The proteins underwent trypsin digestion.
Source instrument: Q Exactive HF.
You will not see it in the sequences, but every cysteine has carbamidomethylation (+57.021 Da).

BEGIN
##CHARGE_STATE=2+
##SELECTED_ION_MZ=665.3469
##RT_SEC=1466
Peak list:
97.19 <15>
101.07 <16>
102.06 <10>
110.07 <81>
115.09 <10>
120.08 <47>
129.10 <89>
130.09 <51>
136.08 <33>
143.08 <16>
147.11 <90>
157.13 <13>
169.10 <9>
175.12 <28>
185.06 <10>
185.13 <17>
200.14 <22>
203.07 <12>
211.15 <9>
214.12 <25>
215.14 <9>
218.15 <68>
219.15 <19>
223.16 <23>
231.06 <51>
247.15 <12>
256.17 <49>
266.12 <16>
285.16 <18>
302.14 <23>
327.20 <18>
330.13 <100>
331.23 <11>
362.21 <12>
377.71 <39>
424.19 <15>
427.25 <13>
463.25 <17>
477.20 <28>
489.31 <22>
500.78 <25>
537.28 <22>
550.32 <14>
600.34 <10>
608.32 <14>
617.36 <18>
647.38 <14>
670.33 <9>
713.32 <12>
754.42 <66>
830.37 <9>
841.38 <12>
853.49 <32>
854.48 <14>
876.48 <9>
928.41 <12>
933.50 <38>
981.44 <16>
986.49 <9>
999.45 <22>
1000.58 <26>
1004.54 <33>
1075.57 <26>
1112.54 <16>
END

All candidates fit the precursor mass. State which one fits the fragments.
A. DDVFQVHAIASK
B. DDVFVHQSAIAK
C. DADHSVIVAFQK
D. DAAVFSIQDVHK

Answer: B, DDVFVHQSAIAK.

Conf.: firm
Matched peaks: 330.13 = b3; 147.11 = y1; 129.10 = y1-H2O; 110.07 = Imm-H; 218.15 = y2; 754.42 = y7; 130.09 = y1-NH3; 231.06 = b2; 256.17 = internal AIA; 120.08 = Imm-F; 377.71 = y7²⁺; 853.49 = y8; 477.20 = b4; 500.78 = y9²⁺; 302.14 = a3; 200.14 = y2-H2O; 999.45 = b9; 489.31 = y5; 219.15 = internal VF-CO; 617.36 = y6; 185.13 = internal AI; 1112.54 = b10; 101.07 = Imm-Q; 981.44 = b9-H2O; 266.12 = internal HQ; 424.19 = internal HQSA; 550.32 = y10²⁺; 157.13 = internal AI-CO; 427.25 = y8²⁺; 841.38 = b7; 247.15 = internal VF; 203.07 = a2; 928.41 = b8; 713.32 = b6; 331.23 = y3; 600.34 = y6-NH3